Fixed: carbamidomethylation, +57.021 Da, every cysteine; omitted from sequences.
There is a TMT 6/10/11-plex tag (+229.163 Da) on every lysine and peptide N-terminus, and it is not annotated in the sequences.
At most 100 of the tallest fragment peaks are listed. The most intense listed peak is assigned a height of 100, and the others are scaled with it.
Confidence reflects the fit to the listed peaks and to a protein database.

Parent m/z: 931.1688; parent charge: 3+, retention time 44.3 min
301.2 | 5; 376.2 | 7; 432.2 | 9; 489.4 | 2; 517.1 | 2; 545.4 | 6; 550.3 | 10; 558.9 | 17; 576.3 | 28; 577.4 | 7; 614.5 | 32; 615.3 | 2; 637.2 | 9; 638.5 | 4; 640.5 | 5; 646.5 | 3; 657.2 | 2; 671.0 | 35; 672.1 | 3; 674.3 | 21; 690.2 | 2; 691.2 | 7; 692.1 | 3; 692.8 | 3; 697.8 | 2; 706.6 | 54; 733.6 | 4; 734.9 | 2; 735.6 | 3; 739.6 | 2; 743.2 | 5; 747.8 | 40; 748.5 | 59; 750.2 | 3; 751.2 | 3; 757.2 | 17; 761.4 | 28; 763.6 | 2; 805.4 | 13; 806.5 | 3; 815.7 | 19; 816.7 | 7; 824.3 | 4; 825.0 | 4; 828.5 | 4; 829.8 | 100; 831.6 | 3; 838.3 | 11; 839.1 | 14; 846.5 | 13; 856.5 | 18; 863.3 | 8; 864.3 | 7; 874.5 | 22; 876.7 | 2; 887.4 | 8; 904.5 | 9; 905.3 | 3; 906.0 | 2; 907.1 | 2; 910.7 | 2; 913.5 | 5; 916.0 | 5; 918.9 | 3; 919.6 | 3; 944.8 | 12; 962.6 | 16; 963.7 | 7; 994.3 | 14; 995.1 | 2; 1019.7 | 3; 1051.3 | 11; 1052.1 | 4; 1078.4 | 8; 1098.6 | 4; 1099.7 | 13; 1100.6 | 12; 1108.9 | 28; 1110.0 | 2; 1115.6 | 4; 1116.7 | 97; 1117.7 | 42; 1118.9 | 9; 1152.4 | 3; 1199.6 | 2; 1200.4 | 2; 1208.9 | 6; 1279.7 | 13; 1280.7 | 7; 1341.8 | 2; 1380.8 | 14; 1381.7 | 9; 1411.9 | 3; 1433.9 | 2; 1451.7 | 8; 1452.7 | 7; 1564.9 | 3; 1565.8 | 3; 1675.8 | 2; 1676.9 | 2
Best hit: EYDLIVHQLATYPDVNN[+0.9840]SIK 80% / EYDLIVHQLATYPDVN[+0.9840]NSIK 20%
Observed mass: 2790.485 Da
Peak assignments for the leading candidate: [(829.8, "b12-H2O 2+ or b12-NH3 2+"), (1116.7, "y8"), (706.6, "b10 2+"), (1117.7, "y8 M+1"), (671.0, "b9 2+"), (614.5, "b8 2+"), (1108.9, "b17 2+"), (576.3, "y3"), (757.2, "b11 2+"), (558.9, "y8 2+"), (962.6, "b6"), (994.3, "b15 2+"), (1380.8, "y10"), (846.5, "b5-NH3 or y13 2+"), (805.4, "y5"), (1279.7, "y9"), (944.8, "b14 2+"), (1051.3, "b16 2+"), (550.3, "b7 2+"), (1381.7, "y10 M+1"), (904.5, "y6"), (432.2, "b5 2+"), (637.2, "b3"), (887.4, "b13 2+ or y6-NH3"), (1451.7, "y11"), (1078.4, "y17 2+"), (376.2, "y1"), (963.7, "b6 M+1"), (577.4, "y3 M+1"), (1280.7, "y9 M+1"), (1452.7, "y11 M+1"), (640.5, "y9 2+"), (1098.6, "y8-H2O"), (1564.9, "y12"), (806.5, "y5 M+1"), (1019.7, "y7"), (905.3, "y6 M+1"), (1152.4, "b18 2+"), (1411.9, "b10"), (1565.8, "y12 M+1"), (489.4, "y2")]

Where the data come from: The sample originates from Homo sapiens. The sample: material: cell line lysate. The enzyme used for digestion was trypsin. Fragment spectra were generated by CID and measured on Orbitrap Fusion. Fragment m/z values are accurate only to about 0.5.